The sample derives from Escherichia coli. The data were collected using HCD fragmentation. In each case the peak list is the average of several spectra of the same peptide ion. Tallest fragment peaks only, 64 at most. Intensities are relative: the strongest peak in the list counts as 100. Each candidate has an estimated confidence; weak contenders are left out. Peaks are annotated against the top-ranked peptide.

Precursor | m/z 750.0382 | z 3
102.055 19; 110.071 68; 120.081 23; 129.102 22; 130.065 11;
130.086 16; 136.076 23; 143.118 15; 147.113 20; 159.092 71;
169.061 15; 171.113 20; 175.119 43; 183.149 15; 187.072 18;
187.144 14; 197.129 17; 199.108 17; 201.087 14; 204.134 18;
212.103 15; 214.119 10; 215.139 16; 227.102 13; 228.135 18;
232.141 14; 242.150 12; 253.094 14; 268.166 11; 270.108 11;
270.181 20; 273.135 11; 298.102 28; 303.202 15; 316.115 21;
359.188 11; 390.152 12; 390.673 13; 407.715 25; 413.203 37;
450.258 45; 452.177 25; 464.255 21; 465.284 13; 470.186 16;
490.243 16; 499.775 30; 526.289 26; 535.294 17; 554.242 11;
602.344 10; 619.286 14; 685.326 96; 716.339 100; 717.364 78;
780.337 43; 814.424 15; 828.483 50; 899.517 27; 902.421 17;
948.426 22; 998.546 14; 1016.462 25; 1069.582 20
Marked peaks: 175.119 (y1 +R); 554.242 (y4 +M[+15.9949]TM); 780.337 (y6 +PE); 390.673 (y6 2+); 215.139 (b2 +IT); 465.284 (b4 +IH); 602.344 (b5 +H); 717.364 (b6 +D); 359.188 (b6 2+); 814.424 (b7 +P); 407.715 (b7 2+); 464.255 (b8 2+ +I); 998.546 (b9 +A); 499.775 (b9 2+); 1069.582 (b10 +A); 535.294 (b10 2+); 490.243 (y4-CH4SO); 619.286 (y5-CH4SO); 716.339 (y6-CH4SO); 902.421 (y7-CH4SO); 1016.462 (y8-CH4SO); 197.129 (b2-H2O); 526.289 (b10-H2O 2+); 187.144 (a2); 242.150 (int. AAV); 390.152 (int. HHD); 102.055 (imm(E)); 110.071 (imm(H)); 159.092 (imm(W))
Sequence: ITIHHDPIAAVNWPEM[+15.9949]TMR
Match confidence: tentative
Not ruled out: ITIHHDPIAAVNWPEMTM[+15.9949]R [tentative]
Source protein: Cation efflux system protein CusF (cusF, P77214)